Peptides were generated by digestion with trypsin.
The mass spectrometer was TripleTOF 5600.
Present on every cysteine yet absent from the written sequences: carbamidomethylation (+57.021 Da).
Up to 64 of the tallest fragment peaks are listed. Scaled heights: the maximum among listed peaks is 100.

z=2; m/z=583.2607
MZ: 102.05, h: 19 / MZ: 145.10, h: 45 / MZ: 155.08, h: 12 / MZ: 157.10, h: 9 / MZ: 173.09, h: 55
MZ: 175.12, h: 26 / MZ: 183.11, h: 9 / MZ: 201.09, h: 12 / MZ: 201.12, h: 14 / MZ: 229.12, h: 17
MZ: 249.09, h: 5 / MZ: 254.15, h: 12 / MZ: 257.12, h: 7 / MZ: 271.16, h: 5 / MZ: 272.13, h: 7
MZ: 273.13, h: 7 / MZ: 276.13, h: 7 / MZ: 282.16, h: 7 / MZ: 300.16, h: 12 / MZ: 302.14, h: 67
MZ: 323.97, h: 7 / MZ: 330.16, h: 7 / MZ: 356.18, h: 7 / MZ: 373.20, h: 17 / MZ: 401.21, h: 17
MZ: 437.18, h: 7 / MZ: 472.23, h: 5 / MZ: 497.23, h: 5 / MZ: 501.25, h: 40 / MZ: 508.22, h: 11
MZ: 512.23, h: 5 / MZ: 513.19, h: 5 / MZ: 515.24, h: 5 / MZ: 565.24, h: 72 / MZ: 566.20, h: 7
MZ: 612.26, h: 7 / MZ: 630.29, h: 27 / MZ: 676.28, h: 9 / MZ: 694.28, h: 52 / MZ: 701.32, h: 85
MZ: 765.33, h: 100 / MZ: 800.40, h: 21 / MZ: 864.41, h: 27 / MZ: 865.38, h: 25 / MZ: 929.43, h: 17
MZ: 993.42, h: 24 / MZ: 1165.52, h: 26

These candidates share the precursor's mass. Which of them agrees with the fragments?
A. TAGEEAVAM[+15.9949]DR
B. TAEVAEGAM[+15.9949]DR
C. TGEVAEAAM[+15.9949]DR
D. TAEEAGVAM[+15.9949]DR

Best fit: B
Number of matched b and y ions: 5 for A, 10 for B, 3 for C and 6 for D.

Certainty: 99%
Fragment ions: 145.10 a2 | 155.08 b2-18 | 173.09 b2 | 175.12 y1 | 201.09 int(AE) | 229.12 int(EV) | 300.16 int(AEV) | 302.14 b3 | 401.21 b4 | 437.18 y3 | 508.22 y4 | 565.24 y5 | 630.29 y6-64 | 676.28 y6-18 | 694.28 y6 | 701.32 y7-64 | 765.33 y7 | 929.43 y9-64 | 993.42 y9 | 1165.52 prec